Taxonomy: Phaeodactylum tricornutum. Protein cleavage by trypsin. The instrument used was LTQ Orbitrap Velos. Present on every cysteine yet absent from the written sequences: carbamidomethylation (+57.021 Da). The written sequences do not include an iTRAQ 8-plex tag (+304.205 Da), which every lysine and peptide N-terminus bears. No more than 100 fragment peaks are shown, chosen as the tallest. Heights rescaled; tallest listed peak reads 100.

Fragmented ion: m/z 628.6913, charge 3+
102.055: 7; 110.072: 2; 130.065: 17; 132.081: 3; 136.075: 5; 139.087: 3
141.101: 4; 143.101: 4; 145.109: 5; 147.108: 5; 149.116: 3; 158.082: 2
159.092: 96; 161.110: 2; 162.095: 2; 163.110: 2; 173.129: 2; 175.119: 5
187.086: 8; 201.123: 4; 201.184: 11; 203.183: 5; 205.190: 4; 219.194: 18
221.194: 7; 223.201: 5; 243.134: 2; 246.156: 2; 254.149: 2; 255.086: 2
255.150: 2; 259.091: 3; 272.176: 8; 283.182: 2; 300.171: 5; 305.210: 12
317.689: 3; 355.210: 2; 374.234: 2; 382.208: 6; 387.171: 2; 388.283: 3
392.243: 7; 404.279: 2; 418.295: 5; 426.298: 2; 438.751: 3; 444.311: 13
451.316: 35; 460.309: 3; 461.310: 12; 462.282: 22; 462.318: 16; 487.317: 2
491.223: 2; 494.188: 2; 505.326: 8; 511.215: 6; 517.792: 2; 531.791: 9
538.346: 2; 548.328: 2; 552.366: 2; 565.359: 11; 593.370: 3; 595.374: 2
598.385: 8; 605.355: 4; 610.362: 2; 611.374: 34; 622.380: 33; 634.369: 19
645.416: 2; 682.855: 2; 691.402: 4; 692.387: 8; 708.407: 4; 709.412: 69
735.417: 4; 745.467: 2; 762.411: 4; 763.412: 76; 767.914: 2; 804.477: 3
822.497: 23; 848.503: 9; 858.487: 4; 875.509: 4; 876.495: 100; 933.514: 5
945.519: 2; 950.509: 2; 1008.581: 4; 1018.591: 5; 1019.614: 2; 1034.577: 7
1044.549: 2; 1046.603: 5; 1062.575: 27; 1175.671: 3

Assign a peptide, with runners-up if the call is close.
SLEELWLSGNK
ID confidence: 99%

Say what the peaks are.
876.495 -> b5, 159.092 -> imm(W), 763.412 -> b4, 709.412 -> y4, 451.316 -> y1, 622.380 -> y3, 1062.575 -> b6, 822.497 -> y5, 634.369 -> b3, 305.210 -> cleaved tag, 565.359 -> y2, 848.503 -> a5, 272.176 -> LW-CO internal, 692.387 -> y4-NH3, 505.326 -> b2, 102.055 -> imm(E), 392.243 -> b1, 1034.577 -> a6, 300.171 -> LW internal, 201.123 -> LS internal, 735.417 -> a4, 691.402 -> y4-H2O, 1008.581 -> y6, 858.487 -> b5-H2O, 605.355 -> y3-NH3, 259.091 -> EE internal, 173.129 -> LS-CO internal, 548.328 -> y2-NH3, 243.134 -> LE internal, 283.182 -> y2++, 355.210 -> y4++, 487.317 -> b2-H2O

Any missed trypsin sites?
Zero missed sites.

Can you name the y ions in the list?
y1, y2, y3, y4, y5 and y6.

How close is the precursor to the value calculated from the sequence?
With a calculated m/z of 628.6944, the error comes to -4.9 ppm.